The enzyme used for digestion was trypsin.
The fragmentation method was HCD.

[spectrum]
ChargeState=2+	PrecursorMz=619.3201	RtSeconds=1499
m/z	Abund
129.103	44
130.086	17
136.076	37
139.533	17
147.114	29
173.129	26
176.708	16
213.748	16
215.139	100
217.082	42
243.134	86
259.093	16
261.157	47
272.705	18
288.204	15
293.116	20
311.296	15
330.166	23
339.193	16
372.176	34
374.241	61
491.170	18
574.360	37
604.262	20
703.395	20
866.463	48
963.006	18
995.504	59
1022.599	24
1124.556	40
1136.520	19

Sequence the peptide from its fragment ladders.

The precursor at m/z 619.3201 with charge 2+ has a neutral mass of 1236.626 Da.

y series, read from the C-terminus, starting from water plus a proton (19.018):
y1 147.114: +128.096 = K
y2 261.157: +114.043 = N
y3 374.241: +113.084 = L/I
y5 574.360: +200.119 = a gap, perhaps L/I + S, or T + V
y6 703.395: +129.035 = E
y7 866.463: +163.068 = Y
y8 995.504: +129.041 = E
y9 1124.556: +129.052 = E
Step from the final y ion to the whole peptide (MH+): 113.08 = L/I

b ions: N-terminus first, starting mass one proton (1.007):
b2 243.134: +242.127 = a gap, perhaps E + L/I, or K + N
b3 372.176: +129.042 = E

Sequence with mass gaps: LEEYE{200.119}LNK. Any L could be I.

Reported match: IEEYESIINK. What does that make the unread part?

The gap of 200.119 is SI, calculated 200.116.
The whole peptide comes to 1236.624 Da, against 1236.626 measured.

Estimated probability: 99%
Annotation:
mz,ion
129.103,y1-H2O
130.086,y1-NH3
136.076,immonium Y
147.114,y1
215.139,a2
217.082,ES internal
243.134,b2
259.093,EE internal
261.157,y2
293.116,EY internal
330.166,ESI internal
372.176,b3
374.241,y3
574.360,y5
703.395,y6
866.463,y7
995.504,y8
1124.556,y9